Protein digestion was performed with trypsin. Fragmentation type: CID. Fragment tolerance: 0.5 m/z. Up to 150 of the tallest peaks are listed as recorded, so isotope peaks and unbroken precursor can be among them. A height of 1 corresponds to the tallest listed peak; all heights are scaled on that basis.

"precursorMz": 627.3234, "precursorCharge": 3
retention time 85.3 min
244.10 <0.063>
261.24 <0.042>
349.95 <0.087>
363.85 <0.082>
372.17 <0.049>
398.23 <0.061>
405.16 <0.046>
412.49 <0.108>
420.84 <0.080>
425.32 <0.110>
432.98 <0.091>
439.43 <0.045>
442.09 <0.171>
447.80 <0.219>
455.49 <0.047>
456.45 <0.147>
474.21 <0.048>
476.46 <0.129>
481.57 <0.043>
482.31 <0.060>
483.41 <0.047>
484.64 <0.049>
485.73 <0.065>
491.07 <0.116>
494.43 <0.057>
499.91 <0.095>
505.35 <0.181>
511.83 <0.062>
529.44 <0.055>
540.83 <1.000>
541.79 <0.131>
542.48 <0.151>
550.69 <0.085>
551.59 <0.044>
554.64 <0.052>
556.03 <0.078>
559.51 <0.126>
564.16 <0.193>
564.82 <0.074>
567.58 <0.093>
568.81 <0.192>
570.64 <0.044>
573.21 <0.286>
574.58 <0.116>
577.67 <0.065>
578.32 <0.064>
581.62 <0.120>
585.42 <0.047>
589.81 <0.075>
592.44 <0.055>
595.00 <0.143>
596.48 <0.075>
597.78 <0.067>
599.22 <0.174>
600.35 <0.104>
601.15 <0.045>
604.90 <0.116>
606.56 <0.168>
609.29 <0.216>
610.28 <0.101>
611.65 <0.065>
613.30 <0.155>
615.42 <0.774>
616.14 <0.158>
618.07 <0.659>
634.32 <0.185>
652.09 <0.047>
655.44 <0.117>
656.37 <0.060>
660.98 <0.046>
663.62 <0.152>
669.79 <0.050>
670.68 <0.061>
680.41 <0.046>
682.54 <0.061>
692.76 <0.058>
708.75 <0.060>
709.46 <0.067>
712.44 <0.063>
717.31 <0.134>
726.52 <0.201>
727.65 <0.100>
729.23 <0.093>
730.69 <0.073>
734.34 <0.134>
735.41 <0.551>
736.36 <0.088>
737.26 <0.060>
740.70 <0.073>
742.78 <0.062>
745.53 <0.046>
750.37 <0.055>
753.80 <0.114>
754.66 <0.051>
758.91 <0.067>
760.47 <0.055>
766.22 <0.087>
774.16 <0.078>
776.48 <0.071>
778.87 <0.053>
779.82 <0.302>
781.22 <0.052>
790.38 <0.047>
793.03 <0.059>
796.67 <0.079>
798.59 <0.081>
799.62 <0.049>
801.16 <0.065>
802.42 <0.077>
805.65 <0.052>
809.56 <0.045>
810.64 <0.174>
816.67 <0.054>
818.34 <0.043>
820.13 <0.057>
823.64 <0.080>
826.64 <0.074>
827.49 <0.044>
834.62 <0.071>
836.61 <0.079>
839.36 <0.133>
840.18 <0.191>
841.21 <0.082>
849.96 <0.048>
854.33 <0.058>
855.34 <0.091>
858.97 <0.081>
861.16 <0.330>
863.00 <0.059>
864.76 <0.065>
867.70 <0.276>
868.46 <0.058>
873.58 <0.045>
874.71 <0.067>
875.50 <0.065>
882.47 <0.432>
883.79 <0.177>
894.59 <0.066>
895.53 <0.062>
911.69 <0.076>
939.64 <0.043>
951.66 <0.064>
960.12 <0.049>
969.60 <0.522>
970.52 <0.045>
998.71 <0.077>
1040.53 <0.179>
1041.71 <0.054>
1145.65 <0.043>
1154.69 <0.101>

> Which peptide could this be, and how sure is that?
IGKDQIANASFTEMLNK
Estimated probability: 99%

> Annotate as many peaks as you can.
* 261.24 = y2 +NK
* 505.35 = y4 +ML
* 634.32 = y5 +E
* 735.41 = y6 +T
* 882.47 = y7 +F
* 969.60 = y8 +S
* 1040.53 = y9 +A
* 1154.69 = y10 +N
* 613.30 = y11^2 +A
* 542.48 = b5
* 655.44 = b6 +I
* 726.52 = b7 +A
* 363.85 = b7^2
* 456.45 = b9^2 +NA
* 499.91 = b10^2 +S
* 1145.65 = b11 +F
* 753.80 = b14^2 +TEM
* 810.64 = b15^2 +L
* 867.70 = b16^2 +N
* 709.46 = b7-17
* 656.37 = b6+i
* 727.65 = b7+i
* 736.36 = y6+i
* 970.52 = y8+i
* 1041.71 = y9+i

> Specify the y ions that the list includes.
y2, y4, y5, y6, y7, y8, y9, y10 and y11.

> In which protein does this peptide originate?
Foldase protein PrsA (prsA, A6QI23), residues 50 to 66.

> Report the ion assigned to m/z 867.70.
The signal at m/z 867.70 is annotated b16^2: the first 16 residues (IGKDQIANASFTEMLN), charge 2+.